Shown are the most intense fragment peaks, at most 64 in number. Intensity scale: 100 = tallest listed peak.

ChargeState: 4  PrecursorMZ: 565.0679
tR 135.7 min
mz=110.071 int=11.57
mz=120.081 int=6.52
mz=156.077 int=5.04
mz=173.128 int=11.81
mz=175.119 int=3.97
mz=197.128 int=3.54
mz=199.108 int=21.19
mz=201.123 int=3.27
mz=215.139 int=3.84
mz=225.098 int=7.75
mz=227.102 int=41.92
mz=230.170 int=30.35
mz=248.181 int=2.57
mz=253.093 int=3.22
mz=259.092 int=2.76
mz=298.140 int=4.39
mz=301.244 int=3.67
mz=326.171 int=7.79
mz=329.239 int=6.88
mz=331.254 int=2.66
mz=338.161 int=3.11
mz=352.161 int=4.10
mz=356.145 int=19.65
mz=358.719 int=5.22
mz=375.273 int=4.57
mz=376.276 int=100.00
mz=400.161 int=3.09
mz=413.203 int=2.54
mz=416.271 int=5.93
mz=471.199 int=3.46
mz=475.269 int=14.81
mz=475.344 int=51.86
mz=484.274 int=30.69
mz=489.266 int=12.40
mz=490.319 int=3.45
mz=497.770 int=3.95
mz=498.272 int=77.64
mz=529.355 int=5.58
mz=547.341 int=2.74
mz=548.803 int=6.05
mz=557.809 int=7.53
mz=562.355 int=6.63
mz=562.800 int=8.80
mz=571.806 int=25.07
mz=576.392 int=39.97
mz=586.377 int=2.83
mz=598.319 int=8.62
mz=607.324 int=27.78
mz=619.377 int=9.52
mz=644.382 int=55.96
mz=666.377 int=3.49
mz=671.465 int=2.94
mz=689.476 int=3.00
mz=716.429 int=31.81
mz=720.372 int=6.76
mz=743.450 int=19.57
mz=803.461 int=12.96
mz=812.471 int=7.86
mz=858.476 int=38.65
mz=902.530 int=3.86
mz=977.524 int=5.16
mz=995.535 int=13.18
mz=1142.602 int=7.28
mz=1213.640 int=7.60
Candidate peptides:
1. [TMT6plex]-VSLDVN[Deamidated]HFAPEELTVK[TMT6plex] (confidence 0.99)
PTMs: a TMT 6/10/11-plex tag on the N-terminus, deamidation on N6 and a TMT 6/10/11-plex tag on K16
Formula: C97[13C]8H167N21[15N]2O31
Cleavages seen: 14 of 15
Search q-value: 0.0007
Observed mass: 2256.242 Da
What each peak is:
110.071: Imm-H
120.081: Imm-F
173.128: int SL-CO
197.128: int LT-H2O
199.108: int PE-CO
201.123: int SL
215.139: int LT
225.098: int N[Deamidated]H-CO
227.102: int PE
230.170: intact tag
253.093: int N[Deamidated]H
259.092: int EE
298.140: int APE
301.244: a1
329.239: b1
352.161: int VN[Deamidated]H
356.145: int PEE
376.276: y1
400.161: int N[Deamidated]HF
416.271: b2
471.199: int N[Deamidated]HFA
475.344: y2
489.266: b7-H2O(2+)
498.272: b7(2+)
529.355: b3
562.800: b8-H2O(2+)
571.806: b8(2+)
576.392: y3
598.319: b9-H2O(2+)
607.324: b9(2+)
644.382: b4
671.465: y4-H2O
689.476: y4
720.372: b11(2+)
743.450: b5
858.476: b6
977.524: b7-H2O
995.535: b7
1142.602: b8
1213.640: b9

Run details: Taxon: Sus scrofa domesticus. The sample: material: lung tissue; tmt mix: control and hydrogen sulfide inhalation lung samples; fraction: fraction 4. Proteolytic enzyme: trypsin. Fragmentation by HCD; spectra measured on Orbitrap Fusion Lumos.